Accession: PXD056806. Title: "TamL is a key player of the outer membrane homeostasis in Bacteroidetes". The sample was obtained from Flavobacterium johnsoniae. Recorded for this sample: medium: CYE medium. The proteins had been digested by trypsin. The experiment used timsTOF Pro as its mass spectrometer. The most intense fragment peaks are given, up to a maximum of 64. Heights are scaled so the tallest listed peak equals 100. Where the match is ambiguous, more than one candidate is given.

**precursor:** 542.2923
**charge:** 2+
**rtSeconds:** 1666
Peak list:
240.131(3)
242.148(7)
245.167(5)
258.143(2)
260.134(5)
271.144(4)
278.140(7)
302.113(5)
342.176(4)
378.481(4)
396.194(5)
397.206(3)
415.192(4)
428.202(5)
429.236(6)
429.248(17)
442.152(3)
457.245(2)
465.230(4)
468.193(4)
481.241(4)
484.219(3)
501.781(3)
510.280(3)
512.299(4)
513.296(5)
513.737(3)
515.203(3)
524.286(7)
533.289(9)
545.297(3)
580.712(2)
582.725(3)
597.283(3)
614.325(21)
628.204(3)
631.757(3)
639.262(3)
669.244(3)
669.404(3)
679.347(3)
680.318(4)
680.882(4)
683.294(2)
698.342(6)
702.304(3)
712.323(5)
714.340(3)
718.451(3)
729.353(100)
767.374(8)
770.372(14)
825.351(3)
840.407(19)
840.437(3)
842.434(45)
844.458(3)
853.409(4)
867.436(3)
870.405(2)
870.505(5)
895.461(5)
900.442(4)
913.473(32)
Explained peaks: [(242.148, "b3"), (429.248, "y4"), (457.245, "y9²⁺"), (533.289, "p-H2O²⁺"), (614.325, "y6"), (712.323, "y7-NH3"), (729.353, "y7"), (842.434, "y8"), (895.461, "y9-H2O"), (913.473, "y9")]
Likeliest peptide: GIAIDANPNAK (99%)
Mods: none
Elemental formula: C46H78N14O16
Error: -1.8 ppm
Matched intensity: 51%
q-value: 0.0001
Organism: Flavobacterium johnsoniae